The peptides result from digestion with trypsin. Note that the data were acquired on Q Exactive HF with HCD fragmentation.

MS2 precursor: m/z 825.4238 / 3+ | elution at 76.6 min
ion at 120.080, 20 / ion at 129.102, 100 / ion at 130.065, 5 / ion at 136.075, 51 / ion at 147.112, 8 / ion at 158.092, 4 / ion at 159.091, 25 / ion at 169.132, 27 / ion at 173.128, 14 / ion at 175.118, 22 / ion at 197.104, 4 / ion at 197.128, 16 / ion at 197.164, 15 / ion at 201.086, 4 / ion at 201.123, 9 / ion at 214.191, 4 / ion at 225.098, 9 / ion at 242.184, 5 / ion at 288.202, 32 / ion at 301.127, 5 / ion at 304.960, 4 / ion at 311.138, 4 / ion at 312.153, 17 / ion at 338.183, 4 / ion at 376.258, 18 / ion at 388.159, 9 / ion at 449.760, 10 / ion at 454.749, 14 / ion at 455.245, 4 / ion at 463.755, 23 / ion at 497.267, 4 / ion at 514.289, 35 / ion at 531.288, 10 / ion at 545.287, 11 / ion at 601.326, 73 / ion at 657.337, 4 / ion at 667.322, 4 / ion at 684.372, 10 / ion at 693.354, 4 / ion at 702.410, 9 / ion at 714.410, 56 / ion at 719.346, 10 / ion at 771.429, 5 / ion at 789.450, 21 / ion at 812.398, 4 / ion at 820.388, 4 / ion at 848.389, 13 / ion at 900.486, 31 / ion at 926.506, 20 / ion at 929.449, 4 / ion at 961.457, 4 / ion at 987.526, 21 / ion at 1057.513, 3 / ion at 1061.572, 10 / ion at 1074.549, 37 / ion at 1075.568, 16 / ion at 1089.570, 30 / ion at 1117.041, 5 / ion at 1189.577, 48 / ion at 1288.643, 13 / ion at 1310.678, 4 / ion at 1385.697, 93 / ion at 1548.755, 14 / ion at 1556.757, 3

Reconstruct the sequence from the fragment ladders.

The precursor is at m/z 825.4238, its charge is 3+, and its neutral mass is 2473.250 Da.

From a start of water plus a proton (19.018), the y ions read from the C-terminal end:
y1 175.118: +156.100 = R
y2 288.202: +113.084 = L/I
y4 514.289: +226.087 = tentatively E + P, order unknown
y5 601.326: +87.037 = S
y6 714.410: +113.084 = L/I
y7 900.486: +186.076 = W
y8 987.526: +87.040 = S
y9 1074.549: +87.023 = S
y10 1189.577: +115.028 = D
y11 1288.643: +99.066 = V
y12 1385.697: +97.054 = P
y13 1548.755: +163.058 = Y
From: last y ion; to: whole peptide (MH+); difference: 925.50 = an unread stretch

Stepping through the b ions from the N-terminus, beginning from a proton (1.007):
b2 242.184: +241.177 = tentatively K + L/I, order unknown
b(n) 702.410: +460.226 = an unread stretch
b(n) 789.450: +87.040 = S
b(n) 926.506: +137.056 = H
b(n) 1089.570: +163.064 = Y

Combined: <241.177><460.226>SHYPVDSSWLS<226.087>LR. These steps give only the mass of each gap. Each L may be isoleucine.

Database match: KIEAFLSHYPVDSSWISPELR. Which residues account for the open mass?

241.177 Da is KI, whose residues add up to 241.179.
460.226 Da is EAFL, whose residues add up to 460.232.
226.087 Da is PE, whose residues add up to 226.095.
Its calculated mass is 2473.264 Da, and the precursor gives 2473.250.

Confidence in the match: 0.99
Fragment assignments:
120.080	immonium F
136.075	immonium Y
158.092	y1-NH3
159.091	immonium W
169.132	PV-CO internal
173.128	LS-CO internal
175.118	y1
197.104	SH-CO internal
197.128	PV internal
201.086	EA internal
201.123	LS internal
214.191	a2
225.098	SH internal
242.184	b2
288.202	y2
301.127	HY internal
312.153	PVD internal
338.183	LSH internal
388.159	SHY internal
454.749	b8-H2O^2
455.245	b8-NH3^2
463.755	b8^2
497.267	y4-NH3
514.289	y4
545.287	b9^2
601.326	y5
693.354	y12^2
702.410	b6
714.410	y6
771.429	b7-H2O
789.450	b7
900.486	y7
926.506	b8
987.526	y8
1057.513	y9-NH3
1061.572	a9
1074.549	y9
1089.570	b9
1117.041	y19^2
1189.577	y10
1288.643	y11
1385.697	y12
1548.755	y13
1556.757	b14-H2O